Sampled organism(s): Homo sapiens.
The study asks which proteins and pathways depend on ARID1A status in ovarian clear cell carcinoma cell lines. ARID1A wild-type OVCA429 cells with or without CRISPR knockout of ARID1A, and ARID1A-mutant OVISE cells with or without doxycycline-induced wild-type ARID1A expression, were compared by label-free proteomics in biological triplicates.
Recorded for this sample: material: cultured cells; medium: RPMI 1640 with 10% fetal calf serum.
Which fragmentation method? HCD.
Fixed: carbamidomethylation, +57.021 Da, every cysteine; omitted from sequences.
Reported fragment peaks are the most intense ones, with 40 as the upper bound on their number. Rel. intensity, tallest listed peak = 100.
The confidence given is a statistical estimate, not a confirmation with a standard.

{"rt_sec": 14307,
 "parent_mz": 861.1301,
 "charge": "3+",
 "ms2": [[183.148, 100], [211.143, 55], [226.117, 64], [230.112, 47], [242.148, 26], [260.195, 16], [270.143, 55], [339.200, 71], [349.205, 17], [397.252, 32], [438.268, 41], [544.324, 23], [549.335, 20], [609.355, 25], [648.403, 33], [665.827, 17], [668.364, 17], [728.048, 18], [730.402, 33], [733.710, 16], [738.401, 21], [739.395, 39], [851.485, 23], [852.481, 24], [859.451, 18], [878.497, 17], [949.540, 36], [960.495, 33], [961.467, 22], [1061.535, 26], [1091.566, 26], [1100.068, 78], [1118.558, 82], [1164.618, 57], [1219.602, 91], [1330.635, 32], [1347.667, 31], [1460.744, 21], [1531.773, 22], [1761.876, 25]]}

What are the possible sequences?
TAPLPQLVTEALQTGTTEWFHLK
Estimated confidence: 99%

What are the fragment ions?
183.148 = internal PL-28 | 211.143 = internal PL | 226.117 = internal PQ | 230.112 = internal QT | 242.148 = a3 | 260.195 = y2 | 270.143 = b3 | 339.200 = internal LPQ | 397.252 = y3 | 438.268 = internal PQLV | 544.324 = y4 | 549.335 = internal PLPQL | 648.403 = internal PLPQLV | 665.827 = y11-17^2 | 730.402 = y5 | 859.451 = y6 | 960.495 = y7 | 1061.535 = y8 | 1091.566 = y19-17^2 | 1100.068 = y19^2 | 1118.558 = y9 | 1219.602 = y10 | 1330.635 = y11-17 | 1347.667 = y11 | 1460.744 = y12 | 1531.773 = y13 | 1761.876 = y15

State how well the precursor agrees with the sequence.
The mass error is +3.7 ppm, as the calculated m/z is 861.1269.

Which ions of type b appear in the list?
b3.